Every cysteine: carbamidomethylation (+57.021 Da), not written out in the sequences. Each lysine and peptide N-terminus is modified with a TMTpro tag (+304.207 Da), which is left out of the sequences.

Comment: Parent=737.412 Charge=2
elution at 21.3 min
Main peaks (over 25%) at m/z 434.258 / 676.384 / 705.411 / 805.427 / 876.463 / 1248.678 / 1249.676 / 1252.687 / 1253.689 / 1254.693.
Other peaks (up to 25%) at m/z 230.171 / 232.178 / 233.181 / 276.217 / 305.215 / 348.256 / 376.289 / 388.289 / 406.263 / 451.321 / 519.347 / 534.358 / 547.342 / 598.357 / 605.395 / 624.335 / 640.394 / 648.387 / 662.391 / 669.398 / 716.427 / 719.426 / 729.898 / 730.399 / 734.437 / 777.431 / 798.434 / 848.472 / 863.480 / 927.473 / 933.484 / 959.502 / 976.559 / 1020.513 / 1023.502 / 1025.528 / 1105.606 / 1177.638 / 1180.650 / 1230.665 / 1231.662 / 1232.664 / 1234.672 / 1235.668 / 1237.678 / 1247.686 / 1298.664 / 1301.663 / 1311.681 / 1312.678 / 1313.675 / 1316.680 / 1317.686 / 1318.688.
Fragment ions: {"y1": 451.32, "y2": 598.36, "y3": 669.40, "y4": 798.43, "y5": 927.47, "b1": 434.26, "b2": 547.34, "b3": 676.38, "b4": 805.43, "b5": 876.46, "b6": 1023.50, "y2-64": 534.36, "y3-64": 605.40, "y4-64": 734.44, "y5-64": 863.48, "y6-64": 976.56, "b6-64": 959.50, "a1": 406.26, "a2": 519.35, "a3": 648.39, "a4": 777.43, "a5": 848.47, "prec-64^2": 705.41, "tag ion": 305.22}
Putative IDs:
1. EIEEAM[Oxidation]K, probability 0.99
Modifications: oxidation on M6; Elemental formula: C51[13C]14H110N10[15N]4O21S; Theoretical neutral mass: 1472.8042 Da; Matched intensity: 54%; Protein match: Serine/arginine-rich splicing factor 11 (SRSF11, Q05519); Protein positions: 218-224; Protein's organism: Homo sapiens; Measured neutral mass: 1472.809 Da; Order taken from the database: none

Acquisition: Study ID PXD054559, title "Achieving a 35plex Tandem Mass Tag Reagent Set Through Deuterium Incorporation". Species of origin: Homo sapiens. The sample: material: cells. Enzyme used for proteolysis: trypsin. Fragmentation was carried out by HCD.